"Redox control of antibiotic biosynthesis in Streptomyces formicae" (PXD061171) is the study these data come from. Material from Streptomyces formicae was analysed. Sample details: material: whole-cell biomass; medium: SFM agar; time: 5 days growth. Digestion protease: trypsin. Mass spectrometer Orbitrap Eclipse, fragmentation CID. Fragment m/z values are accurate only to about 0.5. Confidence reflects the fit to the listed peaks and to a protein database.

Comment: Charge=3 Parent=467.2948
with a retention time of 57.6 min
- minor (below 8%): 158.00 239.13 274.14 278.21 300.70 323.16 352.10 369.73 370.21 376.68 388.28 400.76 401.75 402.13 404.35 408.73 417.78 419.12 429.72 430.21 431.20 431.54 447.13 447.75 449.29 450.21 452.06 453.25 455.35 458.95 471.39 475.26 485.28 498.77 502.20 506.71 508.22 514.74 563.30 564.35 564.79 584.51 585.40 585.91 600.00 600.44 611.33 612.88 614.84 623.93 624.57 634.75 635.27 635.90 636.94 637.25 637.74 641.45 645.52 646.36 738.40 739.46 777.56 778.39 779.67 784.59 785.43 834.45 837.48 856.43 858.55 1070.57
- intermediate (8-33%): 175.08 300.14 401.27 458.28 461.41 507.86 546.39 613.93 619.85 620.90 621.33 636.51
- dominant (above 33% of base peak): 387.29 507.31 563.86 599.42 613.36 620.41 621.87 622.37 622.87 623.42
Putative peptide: (tmtpro)-VAAVRPDLVR, probability 0.99
Theoretical neutral mass: 1398.8632 Da
Precursor mass error: -0.4 ppm
Peak annotations:
* 175.08 = y1
* 387.29 = y3
* 502.20 = y4
* 599.42 = y5
* 300.14 = y5++
* 404.35 = b1
* 475.26 = b2
* 546.39 = b3
* 645.52 = b4
* 401.27 = b5++
* 507.31 = b7++
* 563.86 = b8++
* 613.36 = b9++
* 458.28 = b2-NH3
* 461.41 = precursor-H2O+++
* 388.28 = y3 isotope